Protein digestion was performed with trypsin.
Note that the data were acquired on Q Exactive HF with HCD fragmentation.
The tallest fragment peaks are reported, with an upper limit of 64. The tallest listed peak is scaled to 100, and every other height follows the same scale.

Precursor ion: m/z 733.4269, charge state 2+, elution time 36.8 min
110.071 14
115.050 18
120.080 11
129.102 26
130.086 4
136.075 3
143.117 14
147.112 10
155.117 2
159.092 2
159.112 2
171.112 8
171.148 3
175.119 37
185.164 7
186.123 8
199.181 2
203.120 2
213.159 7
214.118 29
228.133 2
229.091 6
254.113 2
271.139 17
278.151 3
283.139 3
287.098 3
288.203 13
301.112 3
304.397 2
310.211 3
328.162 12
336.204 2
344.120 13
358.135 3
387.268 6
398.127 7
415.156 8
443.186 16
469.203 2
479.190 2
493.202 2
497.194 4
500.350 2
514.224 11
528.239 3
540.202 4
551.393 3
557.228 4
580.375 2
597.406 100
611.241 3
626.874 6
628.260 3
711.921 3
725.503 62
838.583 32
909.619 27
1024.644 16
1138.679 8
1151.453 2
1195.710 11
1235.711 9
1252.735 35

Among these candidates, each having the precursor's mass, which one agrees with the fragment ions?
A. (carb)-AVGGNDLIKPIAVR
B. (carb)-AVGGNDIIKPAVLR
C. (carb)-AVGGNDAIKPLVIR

The answer is C. For the b and y ions, the match counts are 12 for A, 14 for B and 19 for C.

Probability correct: 85%
Matched peaks: y1 at 175.119 | y2 at 288.203 | y3 at 387.268 | y4 at 500.350 | y5 at 597.406 | y6 at 725.503 | y7 at 838.583 | y8 at 909.619 | y9 at 1024.644 | y10 at 1138.679 | y11 at 1195.710 | y12 at 1252.735 | y12++ at 626.874 | b1 at 115.050 | b2 at 214.118 | b3 at 271.139 | b4 at 328.162 | b6 at 557.228 | b7 at 628.260 | y5-NH3 at 580.375 | y12-NH3 at 1235.711 | b6-NH3 at 540.202 | b7-NH3 at 611.241 | a2 at 186.123 | int. LV-CO at 185.164 | int. LV at 213.159 | int. GGN at 229.091 | int. GND at 287.098 | int. NDA at 301.112 | int. PLV at 310.211 | int. GGND at 344.120 | int. GNDA at 358.135